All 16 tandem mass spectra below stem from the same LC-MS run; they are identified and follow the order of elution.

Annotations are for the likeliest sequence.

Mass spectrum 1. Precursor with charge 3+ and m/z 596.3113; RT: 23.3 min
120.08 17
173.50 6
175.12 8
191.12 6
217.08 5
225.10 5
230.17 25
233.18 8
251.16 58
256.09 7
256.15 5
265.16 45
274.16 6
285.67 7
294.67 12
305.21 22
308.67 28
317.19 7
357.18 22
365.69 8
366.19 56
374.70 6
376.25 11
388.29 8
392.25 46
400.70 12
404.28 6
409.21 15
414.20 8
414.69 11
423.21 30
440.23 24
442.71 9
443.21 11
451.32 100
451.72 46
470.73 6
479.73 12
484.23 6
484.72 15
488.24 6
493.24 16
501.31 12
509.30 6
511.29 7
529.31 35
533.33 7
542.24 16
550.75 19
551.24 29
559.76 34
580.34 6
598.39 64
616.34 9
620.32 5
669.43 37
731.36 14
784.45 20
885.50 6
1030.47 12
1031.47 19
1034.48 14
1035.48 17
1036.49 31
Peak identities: 120.08 -> immonium F; 217.08 -> TD internal; 225.10 -> HS internal; 256.15 -> b2-18(2+); 265.16 -> b2(2+); 305.21 -> cleaved tag; 308.67 -> b3(2+); 357.18 -> b4-18(2+); 366.19 -> b4(2+); 392.25 -> b1; 414.20 -> b5-18(2+); 414.69 -> b5-17(2+); 423.21 -> b5(2+); 442.71 -> b6-18(2+); 443.21 -> b6-17(2+); 451.32 -> y1; 451.72 -> b6(2+); 493.24 -> b7-18(2+); 501.31 -> a2; 511.29 -> b2-18; 529.31 -> b2; 550.75 -> b8-18(2+); 551.24 -> b8-17(2+); 559.76 -> b8(2+); 598.39 -> y2; 616.34 -> b3; 669.43 -> y3; 731.36 -> b4; 784.45 -> y4; 885.50 -> y5
Peptide matches:
1) [+304.2071]-SHSDNGTDAFK[+304.2071] [very high]

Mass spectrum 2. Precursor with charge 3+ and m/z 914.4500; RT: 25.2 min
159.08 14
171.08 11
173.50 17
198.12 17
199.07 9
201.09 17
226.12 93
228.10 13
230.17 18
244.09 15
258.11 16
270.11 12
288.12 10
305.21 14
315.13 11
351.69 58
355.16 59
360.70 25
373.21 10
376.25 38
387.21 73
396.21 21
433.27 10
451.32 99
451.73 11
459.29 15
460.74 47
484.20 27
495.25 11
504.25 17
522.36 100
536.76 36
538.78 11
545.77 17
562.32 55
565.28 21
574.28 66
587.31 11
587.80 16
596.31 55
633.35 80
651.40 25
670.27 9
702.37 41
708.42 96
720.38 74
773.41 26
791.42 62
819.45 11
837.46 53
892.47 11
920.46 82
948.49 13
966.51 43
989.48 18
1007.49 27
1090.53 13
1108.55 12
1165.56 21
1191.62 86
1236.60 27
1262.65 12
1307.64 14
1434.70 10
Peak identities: 159.08 -> AS internal; 198.12 -> PQ-28 internal; 201.09 -> EA internal; 226.12 -> PQ internal; 244.09 -> ADG internal; 258.11 -> QE internal; 270.11 -> EAS-18 internal; 288.12 -> EAS internal; 305.21 -> cleaved tag; 315.13 -> GAAD internal; 355.16 -> PQE internal; 376.25 -> b1; 433.27 -> b2; 451.32 -> y1; 484.20 -> PQEE internal; 522.36 -> y2; 538.78 -> y7-18(2+); 562.32 -> b3; 587.31 -> y8-18(2+); 587.80 -> y8-17(2+); 596.31 -> y8(2+); 633.35 -> b4; 651.40 -> y3; 670.27 -> PQEEGE internal; 702.37 -> b5-18; 708.42 -> y4; 720.38 -> b5; 773.41 -> b6-18; 791.42 -> b6; 819.45 -> y5-18; 837.46 -> y5; 892.47 -> a7; 920.46 -> b7; 948.49 -> y6-18; 966.51 -> y6; 989.48 -> b8-18; 1007.49 -> b8; 1108.55 -> b9; 1165.56 -> b10; 1191.62 -> y8; 1236.60 -> b11; 1262.65 -> y9; 1307.64 -> b12; 1434.70 -> y11
Peptide matches:
1) [+304.2071]-AGEASAESTGAADGAPQEEGEAK[+304.2071] [very high]

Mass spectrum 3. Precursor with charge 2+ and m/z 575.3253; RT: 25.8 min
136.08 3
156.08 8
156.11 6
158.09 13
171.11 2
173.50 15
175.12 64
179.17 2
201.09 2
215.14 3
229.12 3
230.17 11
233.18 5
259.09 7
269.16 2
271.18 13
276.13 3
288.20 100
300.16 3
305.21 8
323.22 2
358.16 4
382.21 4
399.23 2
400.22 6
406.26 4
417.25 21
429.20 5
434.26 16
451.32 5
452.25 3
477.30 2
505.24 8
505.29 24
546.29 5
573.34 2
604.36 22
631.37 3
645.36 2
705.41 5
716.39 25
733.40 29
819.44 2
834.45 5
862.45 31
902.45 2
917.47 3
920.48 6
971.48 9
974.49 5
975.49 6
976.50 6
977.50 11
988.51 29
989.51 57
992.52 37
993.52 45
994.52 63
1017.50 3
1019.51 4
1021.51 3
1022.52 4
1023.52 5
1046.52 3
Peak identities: 158.09 -> y1-17; 171.11 -> AV internal; 175.12 -> y1; 229.12 -> VE internal; 259.09 -> EE internal; 271.18 -> y2-17; 288.20 -> y2; 300.16 -> AVE internal; 305.21 -> cleaved tag; 358.16 -> VEE internal; 399.23 -> y3-18; 400.22 -> y3-17; 406.26 -> a1; 417.25 -> y3; 429.20 -> AVEE internal; 434.26 -> b1; 477.30 -> a2; 505.29 -> b2; 546.29 -> y4; 604.36 -> b3; 645.36 -> y5; 705.41 -> a4; 716.39 -> y6; 733.40 -> b4; 834.45 -> a5; 862.45 -> b5
Peptide matches:
1) [+304.2071]-EAVEEIR [very high]

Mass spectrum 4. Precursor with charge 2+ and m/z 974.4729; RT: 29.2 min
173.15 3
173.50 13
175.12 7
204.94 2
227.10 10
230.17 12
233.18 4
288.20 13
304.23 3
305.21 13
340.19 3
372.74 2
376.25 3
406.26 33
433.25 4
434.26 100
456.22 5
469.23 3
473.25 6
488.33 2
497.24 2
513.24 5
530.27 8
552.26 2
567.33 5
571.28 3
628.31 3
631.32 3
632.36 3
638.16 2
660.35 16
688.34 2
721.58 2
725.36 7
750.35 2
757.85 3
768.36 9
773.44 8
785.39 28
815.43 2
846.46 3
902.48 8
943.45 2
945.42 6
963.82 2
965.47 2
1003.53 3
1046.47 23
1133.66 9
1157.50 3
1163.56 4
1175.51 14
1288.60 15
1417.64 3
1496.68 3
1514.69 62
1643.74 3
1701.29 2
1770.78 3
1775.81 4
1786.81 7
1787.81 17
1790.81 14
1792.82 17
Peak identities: 175.12 -> y1; 227.10 -> PE internal; 305.21 -> cleaved tag; 340.19 -> PEI internal; 406.26 -> a1; 434.26 -> b1; 456.22 -> y5-17; 469.23 -> PEIE internal; 473.25 -> y5; 497.24 -> PGTGPS internal; 513.24 -> y6-17; 530.27 -> y6; 631.32 -> y7; 632.36 -> a3; 660.35 -> b3; 688.34 -> y8; 757.85 -> y15(2+); 768.36 -> y9-17; 773.44 -> b4; 785.39 -> y9; 902.48 -> b5; 945.42 -> y10; 965.47 -> p-18(2+); 1003.53 -> b6; 1046.47 -> y11; 1157.50 -> y12-18; 1163.56 -> b7; 1175.51 -> y12; 1288.60 -> y13; 1417.64 -> y14; 1496.68 -> y15-18; 1514.69 -> y15
Peptide matches:
1) [+304.2071]-EPEIETC[+57.0215]PGTGPSGGR [very high]

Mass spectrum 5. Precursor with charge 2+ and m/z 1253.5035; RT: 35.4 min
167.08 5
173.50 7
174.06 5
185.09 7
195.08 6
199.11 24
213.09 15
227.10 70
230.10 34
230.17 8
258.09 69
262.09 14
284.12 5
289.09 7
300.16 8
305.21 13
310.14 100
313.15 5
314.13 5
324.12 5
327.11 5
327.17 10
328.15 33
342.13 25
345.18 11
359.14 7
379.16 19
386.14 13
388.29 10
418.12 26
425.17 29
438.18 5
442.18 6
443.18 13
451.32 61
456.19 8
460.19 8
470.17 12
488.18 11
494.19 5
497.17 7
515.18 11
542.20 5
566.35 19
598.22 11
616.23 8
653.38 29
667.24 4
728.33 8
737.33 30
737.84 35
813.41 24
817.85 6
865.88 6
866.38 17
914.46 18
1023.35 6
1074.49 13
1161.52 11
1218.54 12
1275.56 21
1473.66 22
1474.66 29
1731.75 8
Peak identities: 174.06 -> b1; 289.09 -> b2; 305.21 -> cleaved tag; 310.14 -> PET-18 internal; 313.15 -> PTGG internal; 324.12 -> DPE-18 internal; 328.15 -> PET internal; 342.13 -> DPE internal; 359.14 -> TC[+57.0215]P internal; 386.14 -> b3; 418.12 -> C[+57.0215]PC[+57.0215] internal; 443.18 -> DPET internal; 451.32 -> y1; 456.19 -> PC[+57.0215]PT internal; 488.18 -> PETC[+57.0215] internal; 497.17 -> b4-18; 515.18 -> b4; 566.35 -> y2; 598.22 -> b5-18; 616.23 -> b5; 653.38 -> y3; 728.33 -> y11-18(2+); 737.33 -> y11(2+); 737.84 -> y11(2+) iso1; 813.41 -> y4; 865.88 -> y13(2+); 914.46 -> y5; 1074.49 -> y6; 1161.52 -> y7; 1218.54 -> y8; 1275.56 -> y9; 1473.66 -> y11; 1474.66 -> y11 iso1
Peptide matches:
1) [+42.0106]-MDPETC[+57.0215]PC[+57.0215]PTGGSC[+57.0215]TC[+57.0215]SDK[+304.2071] [very high]

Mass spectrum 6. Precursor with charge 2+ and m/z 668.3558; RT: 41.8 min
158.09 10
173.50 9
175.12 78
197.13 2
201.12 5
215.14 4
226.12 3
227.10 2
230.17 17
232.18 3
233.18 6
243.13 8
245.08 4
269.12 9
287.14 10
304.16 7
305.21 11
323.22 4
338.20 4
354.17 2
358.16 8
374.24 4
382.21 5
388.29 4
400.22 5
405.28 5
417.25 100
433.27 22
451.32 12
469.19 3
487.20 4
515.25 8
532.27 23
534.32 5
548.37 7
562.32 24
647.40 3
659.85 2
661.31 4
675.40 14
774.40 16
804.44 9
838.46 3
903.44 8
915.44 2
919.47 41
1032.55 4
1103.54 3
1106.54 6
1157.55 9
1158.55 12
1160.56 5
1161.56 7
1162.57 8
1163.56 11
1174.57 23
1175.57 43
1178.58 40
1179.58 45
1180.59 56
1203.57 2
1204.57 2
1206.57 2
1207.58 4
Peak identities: 158.09 -> y1-17; 175.12 -> y1; 215.14 -> EL-28 internal; 243.13 -> EL internal; 245.08 -> ED internal; 287.14 -> y2-17; 304.16 -> y2; 305.21 -> cleaved tag; 358.16 -> LED internal; 400.22 -> y3-17; 405.28 -> a1; 417.25 -> y3; 433.27 -> b1; 487.20 -> ELED internal; 515.25 -> y4-17; 532.27 -> y4; 534.32 -> a2; 562.32 -> b2; 647.40 -> a3; 659.85 -> p-17(2+); 661.31 -> y5; 675.40 -> b3; 774.40 -> y6; 804.44 -> b4; 903.44 -> y7; 919.47 -> b5; 1032.55 -> b6
Peptide matches:
1) [+304.2071]-QELEDLER [very high]

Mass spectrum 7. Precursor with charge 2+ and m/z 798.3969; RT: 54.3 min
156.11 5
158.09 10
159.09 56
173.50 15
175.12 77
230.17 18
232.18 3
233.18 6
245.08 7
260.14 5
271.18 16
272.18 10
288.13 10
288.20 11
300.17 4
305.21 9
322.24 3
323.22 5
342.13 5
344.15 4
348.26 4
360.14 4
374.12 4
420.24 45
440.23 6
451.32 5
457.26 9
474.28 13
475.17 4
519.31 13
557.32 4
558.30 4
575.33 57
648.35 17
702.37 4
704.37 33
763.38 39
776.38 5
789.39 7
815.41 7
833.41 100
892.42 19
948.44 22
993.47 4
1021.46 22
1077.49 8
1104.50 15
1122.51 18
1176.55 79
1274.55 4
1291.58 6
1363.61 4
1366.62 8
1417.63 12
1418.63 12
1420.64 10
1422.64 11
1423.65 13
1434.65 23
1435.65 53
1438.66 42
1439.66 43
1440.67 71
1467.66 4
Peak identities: 158.09 -> y1-17; 159.09 -> immonium W; 175.12 -> y1; 245.08 -> ED internal; 260.14 -> TW-28 internal; 271.18 -> y2-17; 272.18 -> WI-28 internal; 288.13 -> TW internal; 288.20 -> y2; 300.17 -> WI internal; 305.21 -> cleaved tag; 342.13 -> EET-18 internal; 344.15 -> VED internal; 360.14 -> EET internal; 374.12 -> EDE internal; 420.24 -> b1; 457.26 -> y3-17; 474.28 -> y3; 475.17 -> DEET internal; 519.31 -> b2; 557.32 -> y4-18; 558.30 -> y4-17; 575.33 -> y4; 648.35 -> b3; 704.37 -> y5; 763.38 -> b4; 789.39 -> p-18(2+); 815.41 -> y6-18; 833.41 -> y6; 892.42 -> b5; 948.44 -> y7; 993.47 -> a6; 1021.46 -> b6; 1077.49 -> y8; 1104.50 -> b7-18; 1122.51 -> b7; 1176.55 -> y9
Peptide matches:
1) [+304.2071]-DVEDEETWIR [very high]

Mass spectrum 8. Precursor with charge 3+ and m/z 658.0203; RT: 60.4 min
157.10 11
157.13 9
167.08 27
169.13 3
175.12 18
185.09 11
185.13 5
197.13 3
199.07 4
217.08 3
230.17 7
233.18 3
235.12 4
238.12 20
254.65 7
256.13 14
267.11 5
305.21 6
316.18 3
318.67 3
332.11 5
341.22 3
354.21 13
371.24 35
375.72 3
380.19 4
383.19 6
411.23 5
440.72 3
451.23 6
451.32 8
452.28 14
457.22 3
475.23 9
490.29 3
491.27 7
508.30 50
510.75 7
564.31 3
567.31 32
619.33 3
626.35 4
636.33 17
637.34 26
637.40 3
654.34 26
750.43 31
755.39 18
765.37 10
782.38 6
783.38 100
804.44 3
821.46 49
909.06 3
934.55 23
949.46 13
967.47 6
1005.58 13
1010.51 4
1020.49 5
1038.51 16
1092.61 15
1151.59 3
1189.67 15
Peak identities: 157.10 -> PS-28 internal; 157.13 -> AL-28 internal; 167.08 -> PS-18 internal; 169.13 -> PV-28 internal; 175.12 -> y1; 185.09 -> PS internal; 185.13 -> AL internal; 197.13 -> PV internal; 199.07 -> SE-18 internal; 217.08 -> SE internal; 235.12 -> HP internal; 238.12 -> PSA-18 internal; 254.65 -> y4(2+); 256.13 -> PSA internal; 267.11 -> EH internal; 305.21 -> cleaved tag; 332.11 -> DSE internal; 354.21 -> y3-17; 371.24 -> y3; 375.72 -> y6(2+); 380.19 -> LEH internal; 411.23 -> y7(2+); 451.23 -> ALEH internal; 452.28 -> b1; 490.29 -> y4-18; 491.27 -> y4-17; 508.30 -> y4; 567.31 -> b2; 619.33 -> y5-18; 626.35 -> a3; 636.33 -> b3-18; 637.34 -> y5; 654.34 -> b3; 750.43 -> y6; 755.39 -> a4; 765.37 -> b4-18; 783.38 -> b4; 804.44 -> y7-17; 821.46 -> y7; 934.55 -> y8; 949.46 -> b6-18; 967.47 -> b6; 1005.58 -> y9; 1010.51 -> a7; 1020.49 -> b7-18; 1038.51 -> b7; 1092.61 -> y10; 1151.59 -> b8; 1189.67 -> y11
Peptide matches:
1) [+304.2071]-FDSEPSALALEHPVR [very high]

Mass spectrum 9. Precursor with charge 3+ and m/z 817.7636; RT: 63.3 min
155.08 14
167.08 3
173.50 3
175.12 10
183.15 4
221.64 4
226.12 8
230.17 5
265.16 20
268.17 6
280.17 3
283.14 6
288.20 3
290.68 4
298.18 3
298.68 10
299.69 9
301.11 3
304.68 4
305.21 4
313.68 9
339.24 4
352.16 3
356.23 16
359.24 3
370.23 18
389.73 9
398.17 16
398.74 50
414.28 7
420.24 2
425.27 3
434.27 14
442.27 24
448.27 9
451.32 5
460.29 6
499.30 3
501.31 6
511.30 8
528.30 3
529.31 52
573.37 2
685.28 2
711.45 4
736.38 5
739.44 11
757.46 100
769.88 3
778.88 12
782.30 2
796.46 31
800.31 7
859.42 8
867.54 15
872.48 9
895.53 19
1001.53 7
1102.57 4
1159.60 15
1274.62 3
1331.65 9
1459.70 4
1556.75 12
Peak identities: 155.08 -> PG internal; 175.12 -> y1; 221.64 -> b1(2+); 226.12 -> PGA internal; 265.16 -> b2(2+); 268.17 -> PLG internal; 280.17 -> SPL-18 internal; 283.14 -> PGAG internal; 288.20 -> y2; 298.18 -> SPL internal; 301.11 -> GAGD internal; 304.68 -> b3-18(2+); 305.21 -> cleaved tag; 313.68 -> b3(2+); 359.24 -> y3; 370.23 -> b4(2+); 389.73 -> b5-18(2+); 398.17 -> PGAGD internal; 398.74 -> b5(2+); 414.28 -> a1; 442.27 -> b1; 448.27 -> b6(2+); 460.29 -> y4; 501.31 -> a2; 511.30 -> b2-18; 529.31 -> b2; 573.37 -> y5; 711.45 -> a4; 739.44 -> b4; 757.46 -> y7; 769.88 -> y16-18(2+); 778.88 -> y16(2+); 796.46 -> b5; 867.54 -> a6; 872.48 -> y8; 895.53 -> b6; 1001.53 -> y9; 1102.57 -> y10; 1159.60 -> y11; 1274.62 -> y12; 1331.65 -> y13; 1459.70 -> y15; 1556.75 -> y16
Peptide matches:
1) [+304.2071]-HSPLGVPGAGDGTEDPSLTALR [very high]

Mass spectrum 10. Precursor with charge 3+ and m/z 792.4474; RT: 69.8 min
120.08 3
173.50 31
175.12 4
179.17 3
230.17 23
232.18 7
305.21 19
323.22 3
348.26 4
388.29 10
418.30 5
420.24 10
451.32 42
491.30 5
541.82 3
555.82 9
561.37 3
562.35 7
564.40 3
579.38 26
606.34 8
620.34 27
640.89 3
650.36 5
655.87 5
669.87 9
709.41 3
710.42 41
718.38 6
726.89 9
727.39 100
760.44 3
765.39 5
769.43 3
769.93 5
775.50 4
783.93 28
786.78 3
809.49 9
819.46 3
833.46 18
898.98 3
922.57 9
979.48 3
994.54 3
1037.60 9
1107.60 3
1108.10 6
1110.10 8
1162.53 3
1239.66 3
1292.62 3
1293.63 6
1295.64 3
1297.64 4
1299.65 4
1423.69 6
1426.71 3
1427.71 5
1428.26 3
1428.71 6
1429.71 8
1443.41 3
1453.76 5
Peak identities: 305.21 -> cleaved tag; 420.24 -> b1; 451.32 -> y1; 491.30 -> b3(2+); 555.82 -> b4(2+); 561.37 -> y2-18; 562.35 -> y2-17; 579.38 -> y2; 620.34 -> b5(2+); 669.87 -> b6(2+); 710.42 -> y3; 718.38 -> b7-18(2+); 727.39 -> b7(2+); 783.93 -> b8(2+); 786.78 -> p-17(3+); 809.49 -> y4; 833.46 -> b9(2+); 898.98 -> b10(2+); 922.57 -> y5; 1037.60 -> y6; 1239.66 -> b5; 1453.76 -> b7
Peptide matches:
1) [+304.2071]-DK[+304.2071]EEEVDLVMQK[+304.2071] [very high]

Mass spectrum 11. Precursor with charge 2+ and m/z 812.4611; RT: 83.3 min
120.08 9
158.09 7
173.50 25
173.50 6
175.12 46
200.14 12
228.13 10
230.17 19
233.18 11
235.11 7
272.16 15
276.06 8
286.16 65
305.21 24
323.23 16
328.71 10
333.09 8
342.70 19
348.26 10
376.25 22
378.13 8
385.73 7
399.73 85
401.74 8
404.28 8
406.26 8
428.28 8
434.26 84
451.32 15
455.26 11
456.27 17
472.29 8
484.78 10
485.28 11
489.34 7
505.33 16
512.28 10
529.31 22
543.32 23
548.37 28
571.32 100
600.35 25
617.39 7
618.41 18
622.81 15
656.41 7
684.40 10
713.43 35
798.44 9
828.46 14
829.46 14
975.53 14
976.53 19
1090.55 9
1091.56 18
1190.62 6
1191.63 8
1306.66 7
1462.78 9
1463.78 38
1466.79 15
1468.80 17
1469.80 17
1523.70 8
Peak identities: 120.08 -> immonium F; 158.09 -> y1-17; 175.12 -> y1; 305.21 -> cleaved tag; 348.26 -> a1; 376.25 -> b1; 489.34 -> b2; 617.39 -> b3; 713.43 -> b4-18
Peptide matches:
1) [+304.2071]-ALQNAVSTFVNR [high]
Apparently also in the isolation window: [+304.2071]-EHINLGC[+57.0215]DVDFDIAGPSIR (3+), giving 472.29 -> y4; 529.31 -> y5; 571.32 -> b2; 600.35 -> y6; 684.40 -> b3; 798.44 -> b4; 828.46 -> y8; 975.53 -> y9; 1090.55 -> y10

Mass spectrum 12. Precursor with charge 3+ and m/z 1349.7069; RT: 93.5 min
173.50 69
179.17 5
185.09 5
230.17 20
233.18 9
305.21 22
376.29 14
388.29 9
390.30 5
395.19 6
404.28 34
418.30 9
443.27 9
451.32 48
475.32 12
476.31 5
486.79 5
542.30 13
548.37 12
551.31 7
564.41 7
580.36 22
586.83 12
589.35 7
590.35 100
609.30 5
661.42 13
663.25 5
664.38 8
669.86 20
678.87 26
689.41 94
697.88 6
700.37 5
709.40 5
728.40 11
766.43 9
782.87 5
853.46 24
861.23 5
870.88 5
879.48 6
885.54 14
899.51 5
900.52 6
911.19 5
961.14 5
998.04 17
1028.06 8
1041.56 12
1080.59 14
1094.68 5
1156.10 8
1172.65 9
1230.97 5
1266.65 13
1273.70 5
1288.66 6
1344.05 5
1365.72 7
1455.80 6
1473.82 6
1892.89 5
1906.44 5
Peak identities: 185.09 -> SP internal; 305.21 -> cleaved tag; 376.29 -> a1; 404.28 -> b1; 451.32 -> y1; 475.32 -> b2; 580.36 -> y2; 590.35 -> b3; 661.42 -> a4; 689.41 -> b4; 709.40 -> y3; 766.43 -> y4; 853.46 -> y5; 885.54 -> b6; 998.04 -> b17(2+); 1041.56 -> b18(2+); 1080.59 -> y7; 1172.65 -> b9; 1266.65 -> y9; 1273.70 -> b10; 1365.72 -> y10; 1455.80 -> b12-18; 1473.82 -> b12
Peptide matches:
1) [+304.2071]-VADVPVSEATTVLGDVHSPAVEGFVGENISGEEK[+304.2071] [very high]

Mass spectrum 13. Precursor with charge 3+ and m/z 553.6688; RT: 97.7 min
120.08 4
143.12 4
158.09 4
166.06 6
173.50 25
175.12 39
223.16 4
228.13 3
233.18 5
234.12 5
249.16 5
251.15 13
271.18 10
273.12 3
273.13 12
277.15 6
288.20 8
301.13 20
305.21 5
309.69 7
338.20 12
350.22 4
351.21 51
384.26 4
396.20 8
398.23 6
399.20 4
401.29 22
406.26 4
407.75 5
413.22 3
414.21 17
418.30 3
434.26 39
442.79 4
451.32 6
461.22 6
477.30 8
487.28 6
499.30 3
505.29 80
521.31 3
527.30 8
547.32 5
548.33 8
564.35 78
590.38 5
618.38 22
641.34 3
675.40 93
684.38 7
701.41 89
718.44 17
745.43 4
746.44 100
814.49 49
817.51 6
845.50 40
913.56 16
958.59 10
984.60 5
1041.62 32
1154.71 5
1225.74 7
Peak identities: 158.09 -> y1-17; 175.12 -> y1; 223.16 -> IH-28 internal; 228.13 -> GAV internal; 249.16 -> YL-28 internal; 251.15 -> IH internal; 271.18 -> y2-17; 273.13 -> HY-28 internal; 277.15 -> YL internal; 288.20 -> y2; 301.13 -> HY internal; 305.21 -> cleaved tag; 350.22 -> VIH internal; 351.21 -> y5(2+); 384.26 -> y3-17; 401.29 -> y3; 406.26 -> a1; 407.75 -> y6(2+); 414.21 -> IHY internal; 434.26 -> b1; 477.30 -> a2; 487.28 -> b2-18; 505.29 -> b2; 521.31 -> y9(2+); 527.30 -> IHYL internal; 547.32 -> y4-17; 548.33 -> b8(2+); 564.35 -> y4; 590.38 -> a3; 618.38 -> b3; 675.40 -> b4; 684.38 -> y5-17; 701.41 -> y5; 718.44 -> a5; 746.44 -> b5; 814.49 -> y6; 817.51 -> a6; 845.50 -> b6; 913.56 -> y7; 958.59 -> b7; 984.60 -> y8; 1041.62 -> y9; 1154.71 -> y10; 1225.74 -> y11
Peptide matches:
1) [+304.2071]-EAIGAVIHYLLR [very high]

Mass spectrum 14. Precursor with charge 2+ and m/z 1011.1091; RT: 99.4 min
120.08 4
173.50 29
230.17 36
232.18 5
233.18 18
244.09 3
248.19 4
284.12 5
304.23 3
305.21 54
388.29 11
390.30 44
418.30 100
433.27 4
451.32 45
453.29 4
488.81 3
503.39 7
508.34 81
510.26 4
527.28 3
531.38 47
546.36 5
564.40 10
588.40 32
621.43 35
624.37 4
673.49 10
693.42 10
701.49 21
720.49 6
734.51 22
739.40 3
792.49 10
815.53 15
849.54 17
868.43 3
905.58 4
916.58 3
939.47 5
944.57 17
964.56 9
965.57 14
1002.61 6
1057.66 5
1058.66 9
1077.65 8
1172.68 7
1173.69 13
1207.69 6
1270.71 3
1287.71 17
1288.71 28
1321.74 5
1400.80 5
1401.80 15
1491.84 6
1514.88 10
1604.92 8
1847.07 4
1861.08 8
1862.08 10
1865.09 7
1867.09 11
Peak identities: 244.09 -> NE internal; 305.21 -> cleaved tag; 390.30 -> a1; 418.30 -> b1; 451.32 -> y1; 503.39 -> a2; 508.34 -> y2; 531.38 -> b2; 588.40 -> b3; 621.43 -> y3; 673.49 -> a4; 701.49 -> b4; 734.51 -> y4; 815.53 -> b5; 849.54 -> y5; 916.58 -> a6; 944.57 -> b6; 964.56 -> y6; 1002.61 -> p-17(2+); 1057.66 -> b7; 1077.65 -> y7; 1172.68 -> b8; 1287.71 -> b9; 1400.80 -> b10
Peptide matches:
1) [+304.2071]-LLGLNELDDLLGK[+304.2071] [very high]

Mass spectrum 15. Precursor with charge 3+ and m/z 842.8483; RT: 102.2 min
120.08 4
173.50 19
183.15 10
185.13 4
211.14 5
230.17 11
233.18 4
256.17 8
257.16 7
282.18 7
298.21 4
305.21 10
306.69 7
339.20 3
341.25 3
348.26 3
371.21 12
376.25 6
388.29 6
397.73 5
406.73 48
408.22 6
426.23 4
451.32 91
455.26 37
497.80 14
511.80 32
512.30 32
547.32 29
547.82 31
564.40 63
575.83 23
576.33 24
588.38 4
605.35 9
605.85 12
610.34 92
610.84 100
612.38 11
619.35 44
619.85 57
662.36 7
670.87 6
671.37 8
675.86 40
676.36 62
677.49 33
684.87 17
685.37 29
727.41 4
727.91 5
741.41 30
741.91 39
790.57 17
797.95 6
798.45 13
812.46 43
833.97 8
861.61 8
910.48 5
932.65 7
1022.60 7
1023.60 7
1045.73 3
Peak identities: 183.15 -> PI-28 internal; 185.13 -> IA internal; 211.14 -> PI internal; 256.17 -> LAA internal; 257.16 -> b2(2+); 282.18 -> API internal; 298.21 -> ILA internal; 305.21 -> cleaved tag; 306.69 -> b3(2+); 339.20 -> PIAG internal; 348.26 -> a1; 371.21 -> b4(2+); 376.25 -> b1; 397.73 -> b5-18(2+); 406.73 -> b5(2+); 426.23 -> PIAGS internal; 451.32 -> y1; 455.26 -> b6(2+); 511.80 -> b7(2+); 512.30 -> b7(2+) iso1; 547.32 -> b8(2+); 547.82 -> b8(2+) iso1; 564.40 -> y2; 575.83 -> b9(2+); 576.33 -> b9(2+) iso1; 610.34 -> b10-18(2+); 610.84 -> b10-18(2+) iso1; 612.38 -> b3; 619.35 -> b10(2+); 619.85 -> b10(2+) iso1; 675.86 -> b11-18(2+); 676.36 -> b11-18(2+) iso1; 677.49 -> y3; 684.87 -> b11(2+); 741.41 -> b4; 790.57 -> y4; 797.95 -> b13(2+); 812.46 -> b5; 861.61 -> y5; 932.65 -> y6; 1022.60 -> b7; 1023.60 -> b7 iso1; 1045.73 -> y7
Peptide matches:
1) [+304.2071]-AHVEAPIAGSMILAAILLK[+304.2071] [very high]

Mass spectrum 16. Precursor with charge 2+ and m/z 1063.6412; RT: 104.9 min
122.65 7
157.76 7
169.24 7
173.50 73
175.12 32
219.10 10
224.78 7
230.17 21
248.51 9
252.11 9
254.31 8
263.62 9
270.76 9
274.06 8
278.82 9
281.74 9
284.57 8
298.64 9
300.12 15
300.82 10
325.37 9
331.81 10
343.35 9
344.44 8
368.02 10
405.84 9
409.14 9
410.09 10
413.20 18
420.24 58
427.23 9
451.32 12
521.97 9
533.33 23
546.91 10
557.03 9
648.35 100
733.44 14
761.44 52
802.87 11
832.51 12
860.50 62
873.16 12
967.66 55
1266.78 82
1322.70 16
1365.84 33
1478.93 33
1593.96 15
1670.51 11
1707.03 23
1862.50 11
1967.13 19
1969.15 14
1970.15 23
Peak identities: 175.12 -> y1; 300.12 -> PSD internal; 413.20 -> PSDI internal; 420.24 -> b1; 533.33 -> b2; 648.35 -> b3; 733.44 -> a4; 761.44 -> b4; 832.51 -> a5; 860.50 -> b5; 967.66 -> y9; 1266.78 -> y12; 1365.84 -> y13; 1478.93 -> y14; 1593.96 -> y15; 1707.03 -> y16
Peptide matches:
1) [+304.2071]-DLDIVPSDIIAGLVLLR [high]

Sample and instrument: Origin (species): Rattus norvegicus. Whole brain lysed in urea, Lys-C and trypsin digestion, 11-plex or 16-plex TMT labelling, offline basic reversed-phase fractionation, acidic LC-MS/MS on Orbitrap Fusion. Proteolysis was carried out with trypsin. Spectra from Orbitrap Fusion, fragmentation method HCD.